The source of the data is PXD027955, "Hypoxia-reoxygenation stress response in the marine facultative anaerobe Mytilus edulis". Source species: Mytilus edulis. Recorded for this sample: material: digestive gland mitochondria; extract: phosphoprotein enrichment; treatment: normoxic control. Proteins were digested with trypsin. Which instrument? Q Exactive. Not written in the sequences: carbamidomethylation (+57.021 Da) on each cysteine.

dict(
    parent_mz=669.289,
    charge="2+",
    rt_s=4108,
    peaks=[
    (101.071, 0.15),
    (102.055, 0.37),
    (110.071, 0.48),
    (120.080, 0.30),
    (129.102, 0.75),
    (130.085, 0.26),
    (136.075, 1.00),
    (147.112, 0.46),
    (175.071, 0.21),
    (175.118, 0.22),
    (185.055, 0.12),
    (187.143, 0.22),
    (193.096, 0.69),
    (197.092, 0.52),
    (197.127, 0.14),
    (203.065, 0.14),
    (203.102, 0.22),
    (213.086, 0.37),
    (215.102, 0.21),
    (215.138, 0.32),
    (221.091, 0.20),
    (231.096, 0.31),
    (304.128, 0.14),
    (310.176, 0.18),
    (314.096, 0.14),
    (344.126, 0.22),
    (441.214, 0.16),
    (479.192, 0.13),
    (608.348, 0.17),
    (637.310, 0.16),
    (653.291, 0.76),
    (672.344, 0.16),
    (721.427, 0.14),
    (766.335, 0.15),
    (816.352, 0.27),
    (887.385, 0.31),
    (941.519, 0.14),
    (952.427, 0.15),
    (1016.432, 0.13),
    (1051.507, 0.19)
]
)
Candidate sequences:
- GYTEAYPDMYK | confident
Modifications: none
Formula: C61H84N12O20S
Calculated monoisotopic mass: 1336.5646 Da
Cleavages seen: 8 of 10
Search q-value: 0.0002
Organism: Mytilus edulis
Measured neutral mass: 1336.563 Da
Order not fixed by the main ion series: G1-Y2, P7-D8
Ions assigned: immonium Y = 136.075, y5 = 653.291, y1-H2O = 129.102, a2 = 193.096, y1 = 147.112, internal PD = 213.086, immonium E = 102.055, internal TE = 231.096, y7 = 887.385, y6 = 816.352, y1-NH3 = 130.085, internal TE-CO = 203.102, internal PDM = 344.126, b2 = 221.091, y2 = 310.176, y3 = 441.214, b3-H2O = 304.128, y8 = 1016.432